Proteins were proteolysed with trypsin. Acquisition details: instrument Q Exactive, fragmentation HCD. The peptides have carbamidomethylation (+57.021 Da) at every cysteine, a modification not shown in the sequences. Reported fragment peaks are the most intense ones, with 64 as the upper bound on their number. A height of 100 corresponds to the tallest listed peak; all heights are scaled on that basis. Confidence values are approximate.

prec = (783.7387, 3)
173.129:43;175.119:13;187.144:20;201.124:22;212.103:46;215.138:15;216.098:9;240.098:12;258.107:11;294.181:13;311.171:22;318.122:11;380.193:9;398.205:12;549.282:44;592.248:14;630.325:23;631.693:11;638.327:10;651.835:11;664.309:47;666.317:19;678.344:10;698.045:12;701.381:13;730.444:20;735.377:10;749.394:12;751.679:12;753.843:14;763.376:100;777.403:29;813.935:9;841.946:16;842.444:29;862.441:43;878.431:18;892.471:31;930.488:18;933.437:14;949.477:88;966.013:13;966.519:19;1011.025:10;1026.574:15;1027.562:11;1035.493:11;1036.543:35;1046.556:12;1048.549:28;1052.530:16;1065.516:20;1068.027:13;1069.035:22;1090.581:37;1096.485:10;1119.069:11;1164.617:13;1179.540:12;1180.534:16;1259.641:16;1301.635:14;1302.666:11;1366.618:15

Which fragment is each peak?
175.119 is y(1); 549.282 is y(4); 664.309 is y(5); 763.376 is y(6); 862.441 is y(7); 949.477 is y(8); 1048.549 is y(9); 1259.641 is y(11); 630.325 is y(11)++; 930.488 is y(16)++; 966.013 is y(17)++; 215.138 is b(2); 892.471 is b(8); 1090.581 is b(10); 318.122 is y(2)-NH3; 1026.574 is b(10)-CH4SO; 735.377 is b(14)-H2O++; 187.144 is a(2); 212.103 is internal PN; 311.171 is internal PNV; 398.205 is internal PNVS; 966.519 is y(17)++ iso1

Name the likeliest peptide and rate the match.
LTGM(+15.99)AFRVPTPNVSVVDLTCR, probability 99%

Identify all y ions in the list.
y1, y4, y5, y6, y7, y8, y9, y11, y16 and y17.

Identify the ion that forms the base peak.
mz=763.376; ion=y(6); description=the last 6 residues (VDLTCR), charge 1+

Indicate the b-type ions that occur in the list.
b2, b8 and b10.